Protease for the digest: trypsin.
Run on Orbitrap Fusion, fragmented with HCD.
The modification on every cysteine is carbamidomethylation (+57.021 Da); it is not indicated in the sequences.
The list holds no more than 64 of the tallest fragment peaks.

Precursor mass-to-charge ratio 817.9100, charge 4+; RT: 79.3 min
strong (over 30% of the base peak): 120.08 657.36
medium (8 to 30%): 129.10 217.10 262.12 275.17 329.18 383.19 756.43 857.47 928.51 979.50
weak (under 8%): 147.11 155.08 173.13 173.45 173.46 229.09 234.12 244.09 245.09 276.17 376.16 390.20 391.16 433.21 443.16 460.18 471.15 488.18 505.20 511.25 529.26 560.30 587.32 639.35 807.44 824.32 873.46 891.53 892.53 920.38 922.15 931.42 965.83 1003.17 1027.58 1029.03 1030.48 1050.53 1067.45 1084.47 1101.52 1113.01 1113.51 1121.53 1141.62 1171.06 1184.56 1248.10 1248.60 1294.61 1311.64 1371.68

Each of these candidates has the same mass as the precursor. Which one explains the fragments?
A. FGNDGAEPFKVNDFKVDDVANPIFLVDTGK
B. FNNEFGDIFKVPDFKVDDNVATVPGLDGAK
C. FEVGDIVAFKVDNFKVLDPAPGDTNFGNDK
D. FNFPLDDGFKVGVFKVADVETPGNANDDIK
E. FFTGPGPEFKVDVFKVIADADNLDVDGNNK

Option B: FNNEFGDIFKVPDFKVDDNVATVPGLDGAK. Series b and y, matched ions: 1 for A, 25 for B, 3 for C, 3 for D and 1 for E.

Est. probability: 0.99
Fragment matches: 147.11 y1; 275.17 y3; 390.20 y4; 560.30 y6; 657.36 y7; 329.18 y7++; 756.43 y8; 857.47 y9; 928.51 y10; 1027.58 y11; 1141.62 y12; 1371.68 y14; 873.46 y17++; 979.50 y19++; 1029.03 y20++; 922.15 y26+++; 1003.17 y28+++; 262.12 b2; 376.16 b3; 505.20 b4; 824.32 b7; 1084.47 b9; 1311.64 b11; 1121.53 b19++; 1171.06 b20++; 129.10 y1-H2O; 639.35 y7-H2O; 245.09 b2-NH3; 488.18 b4-NH3; 920.38 b8-NH3; 1067.45 b9-NH3; 1294.61 b11-NH3; 1113.01 b19-NH3++; 1248.10 b22-H2O++; 1248.60 b22-NH3++; 234.12 a2; 155.08 internal PG; 229.09 internal NN; 244.09 internal NE; 276.17 internal FK; 383.19 internal PGLD; 391.16 internal NEF; 433.21 internal FGDI; 511.25 internal PGLDGA; 587.32 internal PDFKV; 120.08 F immonium; 1113.51 b19-NH3++ M+1